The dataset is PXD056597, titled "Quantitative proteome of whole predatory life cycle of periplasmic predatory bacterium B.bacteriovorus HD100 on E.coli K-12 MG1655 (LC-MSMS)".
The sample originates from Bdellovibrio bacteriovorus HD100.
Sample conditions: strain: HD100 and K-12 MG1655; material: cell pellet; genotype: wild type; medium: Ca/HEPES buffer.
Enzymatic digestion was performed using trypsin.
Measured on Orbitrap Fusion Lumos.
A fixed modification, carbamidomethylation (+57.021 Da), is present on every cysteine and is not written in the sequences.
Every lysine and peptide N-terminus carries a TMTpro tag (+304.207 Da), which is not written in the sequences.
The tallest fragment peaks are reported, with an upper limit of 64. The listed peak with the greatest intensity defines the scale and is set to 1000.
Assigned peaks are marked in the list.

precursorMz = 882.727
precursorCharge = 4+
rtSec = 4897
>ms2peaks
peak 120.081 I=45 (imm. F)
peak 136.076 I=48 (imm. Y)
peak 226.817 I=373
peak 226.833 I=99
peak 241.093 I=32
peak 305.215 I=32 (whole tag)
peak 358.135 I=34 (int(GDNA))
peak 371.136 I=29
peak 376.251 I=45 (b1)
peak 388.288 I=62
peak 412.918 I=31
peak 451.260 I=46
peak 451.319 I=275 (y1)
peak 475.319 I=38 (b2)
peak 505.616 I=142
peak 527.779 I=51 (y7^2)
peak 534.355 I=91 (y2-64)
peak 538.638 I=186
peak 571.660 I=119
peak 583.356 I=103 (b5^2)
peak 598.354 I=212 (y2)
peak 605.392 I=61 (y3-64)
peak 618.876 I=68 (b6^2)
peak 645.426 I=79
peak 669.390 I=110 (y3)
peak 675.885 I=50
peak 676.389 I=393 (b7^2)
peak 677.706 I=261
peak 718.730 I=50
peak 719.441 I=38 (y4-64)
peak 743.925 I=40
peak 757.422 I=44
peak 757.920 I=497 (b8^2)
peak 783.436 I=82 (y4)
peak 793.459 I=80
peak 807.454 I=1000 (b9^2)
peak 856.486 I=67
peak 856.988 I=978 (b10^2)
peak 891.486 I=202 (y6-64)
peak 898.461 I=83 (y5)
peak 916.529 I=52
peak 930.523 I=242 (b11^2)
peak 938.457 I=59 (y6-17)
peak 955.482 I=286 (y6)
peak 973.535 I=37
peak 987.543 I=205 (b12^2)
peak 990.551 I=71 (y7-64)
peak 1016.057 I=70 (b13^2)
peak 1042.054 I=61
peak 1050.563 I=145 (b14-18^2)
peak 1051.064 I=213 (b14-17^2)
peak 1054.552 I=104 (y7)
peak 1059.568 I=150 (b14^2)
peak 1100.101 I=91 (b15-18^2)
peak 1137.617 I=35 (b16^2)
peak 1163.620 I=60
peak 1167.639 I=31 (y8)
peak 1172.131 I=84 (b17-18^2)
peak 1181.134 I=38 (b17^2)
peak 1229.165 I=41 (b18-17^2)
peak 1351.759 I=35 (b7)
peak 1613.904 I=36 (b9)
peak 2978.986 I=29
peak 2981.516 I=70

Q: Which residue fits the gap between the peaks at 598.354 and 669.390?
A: For a gap of 71.036, the match is alanine (A), with residue mass 71.037.

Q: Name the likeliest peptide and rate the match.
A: AVEEKADYVVFNGSVGSLVGDNAM[Oxidation]K
Probability: 99%
Other possibilities: none

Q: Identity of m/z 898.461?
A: The ion y5 accounts for m/z 898.461: the last 5 residues (DNAMK), charge 1+.

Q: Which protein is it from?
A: Copper-containing nitrite reductase (Bd2608, Q6MK08), residues 208 to 232.